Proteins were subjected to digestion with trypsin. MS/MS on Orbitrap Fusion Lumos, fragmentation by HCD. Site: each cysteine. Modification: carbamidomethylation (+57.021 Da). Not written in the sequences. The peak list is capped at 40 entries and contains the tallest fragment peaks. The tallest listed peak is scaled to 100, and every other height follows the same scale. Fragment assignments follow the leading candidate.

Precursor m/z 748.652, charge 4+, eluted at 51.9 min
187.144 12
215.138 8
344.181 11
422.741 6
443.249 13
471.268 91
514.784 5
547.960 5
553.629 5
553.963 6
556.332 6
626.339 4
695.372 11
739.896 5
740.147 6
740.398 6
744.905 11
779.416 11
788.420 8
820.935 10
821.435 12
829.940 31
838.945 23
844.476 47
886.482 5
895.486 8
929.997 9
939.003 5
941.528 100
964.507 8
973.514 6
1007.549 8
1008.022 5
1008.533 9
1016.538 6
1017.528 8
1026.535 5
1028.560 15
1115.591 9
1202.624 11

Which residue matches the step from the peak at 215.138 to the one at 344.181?
They sit 129.043 apart, and that matches glutamate (E) (residue mass 129.043).

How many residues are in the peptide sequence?
29 residues in total.

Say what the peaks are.
y8+ at 844.476 | y8++ at 422.741 | y9+ +P at 941.528 | y9++ at 471.268 | y10+ +S at 1028.560 | y10++ at 514.784 | y11+ +S at 1115.591 | y12+ +S at 1202.624 | b2+ +TL at 215.138 | b3+ +E at 344.181 | b4+ +V at 443.249 | b5+ +I at 556.332 | b9+ at 1007.549 | b13++ at 695.372 | b14++ +V at 744.905 | b15++ +S at 788.420 | b16++ +T at 838.945 | b17++ +L at 895.486 | b18++ +S at 939.003 | b18+++ at 626.339 | b15-H2O++ at 779.416 | b16-H2O++ at 829.940 | b17-H2O++ at 886.482 | b18-H2O++ at 929.997 | b19-H2O++ at 973.514 | b20-NH3++ at 1017.528 | a2+ at 187.144

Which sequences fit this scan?
TLEVIKGEHPGDLVSTLSSSPPDATLSLK [0.99]

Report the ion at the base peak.
The signal at m/z 941.528 corresponds to y9+, namely the last 9 residues (PPDATLSLK), charge 1+.

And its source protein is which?
MDIS1-interacting receptor like kinase 2 (MIK2, Q8VZG8), residues 970 to 998; it is shared, with other genes numbering 4.

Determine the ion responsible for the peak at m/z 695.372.
What appears at m/z 695.372 is b13++, namely the first 13 residues (TLEVIKGEHPGDL), charge 2+.